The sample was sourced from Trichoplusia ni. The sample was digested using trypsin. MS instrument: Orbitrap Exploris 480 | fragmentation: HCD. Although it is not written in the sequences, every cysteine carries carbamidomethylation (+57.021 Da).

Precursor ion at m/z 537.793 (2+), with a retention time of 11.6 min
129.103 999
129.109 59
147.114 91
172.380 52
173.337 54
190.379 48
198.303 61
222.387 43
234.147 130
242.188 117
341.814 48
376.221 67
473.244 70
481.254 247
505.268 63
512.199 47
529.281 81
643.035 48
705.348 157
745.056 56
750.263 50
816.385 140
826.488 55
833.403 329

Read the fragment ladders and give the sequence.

Since the precursor at m/z 537.793 has charge 2+, its neutral mass is 1073.571 Da.

From a start of water plus a proton (19.018), the y ions read from the C-terminal end:
y1 147.114: +128.096 = K
y2 234.147: +87.033 = S
y4 376.221: +142.074 = perhaps A + A
y5 505.268: +129.047 = E
y7 705.348: +200.080 = a gap that may be A + E (this step gives no order)
y8 833.403: +128.055 = Q
Remainder from the last y ion to MH+: 241.18 = a gap that may be K + L/I (this step gives no order)

So far the sequence reads [241.18]Q[200.080]E[142.074]SK, with masses in place of the unread parts.

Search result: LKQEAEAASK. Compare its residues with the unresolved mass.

LK weighs 241.179, for the gap of 241.18.
EA weighs 200.080, for the gap of 200.080.
AA weighs 142.074, for the gap of 142.074.
The whole peptide comes to 1073.572 Da, against 1073.571 measured.

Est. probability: 0.99
Ions assigned: y1 147.11 | y2 234.15 | y4 376.22 | y5 505.27 | y7 705.35 | y8 833.40 | y9 2+ 481.25 | b2 242.19 | y1-H2O 129.10 | y8-NH3 816.39 | p-NH3 2+ 529.28